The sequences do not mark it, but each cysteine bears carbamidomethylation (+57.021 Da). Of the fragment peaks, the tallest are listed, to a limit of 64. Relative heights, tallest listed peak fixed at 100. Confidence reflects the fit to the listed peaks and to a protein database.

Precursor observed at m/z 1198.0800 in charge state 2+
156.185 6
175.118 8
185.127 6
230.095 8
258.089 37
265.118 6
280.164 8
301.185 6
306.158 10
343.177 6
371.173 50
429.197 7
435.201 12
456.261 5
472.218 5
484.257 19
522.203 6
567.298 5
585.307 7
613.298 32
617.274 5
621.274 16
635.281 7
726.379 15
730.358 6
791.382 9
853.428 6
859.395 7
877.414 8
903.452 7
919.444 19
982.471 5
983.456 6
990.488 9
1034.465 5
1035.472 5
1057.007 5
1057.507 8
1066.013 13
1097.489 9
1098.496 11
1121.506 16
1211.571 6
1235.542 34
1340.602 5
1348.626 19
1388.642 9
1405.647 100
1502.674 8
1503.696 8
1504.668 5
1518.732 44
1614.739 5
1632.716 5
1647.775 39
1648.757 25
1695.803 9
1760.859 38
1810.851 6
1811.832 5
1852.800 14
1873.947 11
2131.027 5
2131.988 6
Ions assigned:
175.12,y(1) +R
306.16,y(2) +M
435.20,y(3) +E
621.27,y(4) +W
791.38,y(6) +GL
919.44,y(7) +Q
1034.47,y(8) +D
1121.51,y(9) +S
1235.54,y(10) +N
1348.63,y(11) +L
1405.65,y(12) +G
1518.73,y(13) +I
1647.78,y(14) +E
1760.86,y(15) +L
1873.95,y(16) +I
2131.03,y(18) +PC
1066.01,y(18)(2+)
265.12,b(2) +YT
522.20,b(4) +PC
635.28,b(5) +I
877.41,b(7) +LE
990.49,b(8) +I
1057.01,y(18)-H2O(2+)
1057.51,y(18)-NH3(2+)
617.27,b(5)-H2O
730.36,b(6)-H2O
859.40,b(7)-H2O
230.10,internal PC-CO
258.09,internal PC
371.17,internal PCI
472.22,internal TPCI
484.26,internal PCIL
613.30,internal PCILE
726.38,internal PCILEI
1035.47,y(8) iso1
Candidates:
1. YTPCILEIGLNSDQGLWEMR	99%
Elemental formula: C105H163N27O33S2 | Explained intensity: 75% | Source protein: Ferredoxin oxidoreductase beta subunit (forB1, O67255) | Species: Aquifex aeolicus | Cleavage: one end was not made by the enzyme

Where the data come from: The specimen is from Aquifex aeolicus. Sample conditions: strain: VF5; material: cells; medium: SME mineral medium with H2/CO2 and thiosulfate; time: late exponential phase; extract: soluble fraction. Protein digestion was performed with trypsin. Fragmentation was carried out by HCD, with Q Exactive as the instrument.